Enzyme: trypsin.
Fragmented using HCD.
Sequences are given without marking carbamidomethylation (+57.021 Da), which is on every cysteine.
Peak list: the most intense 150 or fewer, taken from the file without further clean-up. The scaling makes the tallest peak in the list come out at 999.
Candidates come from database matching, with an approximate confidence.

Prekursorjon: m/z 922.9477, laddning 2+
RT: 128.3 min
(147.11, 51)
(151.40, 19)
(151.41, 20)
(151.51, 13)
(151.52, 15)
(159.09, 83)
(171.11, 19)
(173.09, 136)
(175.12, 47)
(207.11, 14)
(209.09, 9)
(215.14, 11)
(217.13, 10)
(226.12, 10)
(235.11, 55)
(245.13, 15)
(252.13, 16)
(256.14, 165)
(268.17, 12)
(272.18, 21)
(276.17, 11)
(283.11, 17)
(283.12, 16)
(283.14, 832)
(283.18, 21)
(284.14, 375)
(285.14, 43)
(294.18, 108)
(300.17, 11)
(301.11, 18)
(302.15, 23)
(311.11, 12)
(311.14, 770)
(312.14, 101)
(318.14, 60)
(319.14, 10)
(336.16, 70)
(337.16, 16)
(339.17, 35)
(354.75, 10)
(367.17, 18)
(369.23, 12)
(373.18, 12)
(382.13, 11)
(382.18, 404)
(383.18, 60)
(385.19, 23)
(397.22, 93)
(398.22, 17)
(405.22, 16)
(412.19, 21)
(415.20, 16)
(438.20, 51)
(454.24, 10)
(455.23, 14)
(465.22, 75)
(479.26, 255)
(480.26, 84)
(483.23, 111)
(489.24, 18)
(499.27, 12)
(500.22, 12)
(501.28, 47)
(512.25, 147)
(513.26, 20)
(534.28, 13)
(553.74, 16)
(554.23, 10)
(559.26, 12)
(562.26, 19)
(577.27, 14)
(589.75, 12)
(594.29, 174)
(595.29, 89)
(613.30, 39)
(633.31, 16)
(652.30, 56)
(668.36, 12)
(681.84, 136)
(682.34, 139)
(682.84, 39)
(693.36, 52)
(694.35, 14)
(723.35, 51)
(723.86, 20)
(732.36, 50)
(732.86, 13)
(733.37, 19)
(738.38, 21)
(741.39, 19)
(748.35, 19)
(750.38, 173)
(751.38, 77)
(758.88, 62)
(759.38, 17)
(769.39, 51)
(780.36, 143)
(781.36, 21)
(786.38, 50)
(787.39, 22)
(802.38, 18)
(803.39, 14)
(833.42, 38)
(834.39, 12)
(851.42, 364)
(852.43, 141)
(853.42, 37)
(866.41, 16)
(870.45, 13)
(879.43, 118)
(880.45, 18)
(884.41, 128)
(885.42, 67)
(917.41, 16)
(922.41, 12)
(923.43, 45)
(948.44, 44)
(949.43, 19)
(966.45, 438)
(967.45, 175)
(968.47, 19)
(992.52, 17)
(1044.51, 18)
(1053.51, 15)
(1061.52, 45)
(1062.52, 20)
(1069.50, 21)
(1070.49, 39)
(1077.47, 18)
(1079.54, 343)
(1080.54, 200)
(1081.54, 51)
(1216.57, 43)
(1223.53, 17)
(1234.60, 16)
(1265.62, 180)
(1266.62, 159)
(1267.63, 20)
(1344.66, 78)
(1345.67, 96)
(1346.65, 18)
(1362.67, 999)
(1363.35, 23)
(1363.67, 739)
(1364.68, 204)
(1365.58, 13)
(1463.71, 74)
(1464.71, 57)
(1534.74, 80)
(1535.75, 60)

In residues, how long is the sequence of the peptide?
The peptide has 16 residues.

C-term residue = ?
Lysine, K.

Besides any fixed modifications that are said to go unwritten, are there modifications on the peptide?
No, there is none to report.

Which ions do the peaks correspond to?
- y12, 1362.67
- a2, 283.14
- b2, 311.14
- y12 M+1, 1363.67
- y9, 966.45
- b3, 382.18
- int. PW, 284.14
- y8, 851.42
- y10, 1079.54
- y4, 479.26
- y12 M+2, 1364.68
- y10 M+1, 1080.54
- y11, 1265.62
- y9 M+1, 967.45
- y5, 594.29
- y7, 750.38
- int. PW-CO, 256.14
- y11 M+1, 1266.62
- int. PWLD, 512.25
- y8 M+1, 852.43
- y12^2+ M+1, 682.34
- int. AT, 173.09
- y12^2+, 681.84
- b7, 879.43
- b4, 483.23
- y2, 294.18
- b2 M+1, 312.14
- y12-H2O M+1, 1345.67
- int. PWL, 397.22
- y5 M+1, 595.29
- y4 M+1, 480.26
- immonium W, 159.09
- y14, 1534.74
- y12-H2O, 1344.66
- y7 M+1, 751.38
- b4-H2O, 465.22
- y13, 1463.71
- int. YAT, 336.16
- y14-H2O^2+, 758.88
- y14 M+1, 1535.75
- b3 M+1, 383.18
- int. YAT-H2O, 318.14
- y13 M+1, 1464.71
- int. YA, 235.11
- y6, 693.36
- y1, 147.11
- y10 M+2, 1081.54
- y13-H2O^2+, 723.35
- y13^2+, 732.36
- y10-H2O, 1061.52
- y9-H2O, 948.44
- int. PW M+1, 285.14
- int. PWLDT, 613.30
- y12^2+ M+2, 682.84
- y8-H2O, 833.42
- y8 M+2, 853.42
- int. TPW, 385.19
- int. WL-CO, 272.18
- y13-H2O^2+ M+1, 723.86
- y10-H2O M+1, 1062.52
- y11 M+2, 1267.63
- int. PWLD M+1, 513.26
- b6-H2O, 748.35
- y9-NH3, 949.43
- b5-H2O, 562.26
- int. DGQ, 301.11
- y14-H2O^2+ M+1, 759.38
- int. PWL M+1, 398.22
- y11^2+, 633.31
- y3-NH3, 405.22
- int. YAT M+1, 337.16
- int. WLD, 415.20
- a4, 455.23
- int. YA-CO, 207.11
- y8-NH3, 834.39
- int. WL, 300.17
- y2-H2O, 276.17
- int. YAT-H2O M+1, 319.14

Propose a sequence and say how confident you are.
FYATPWLDTGVDGQFK - high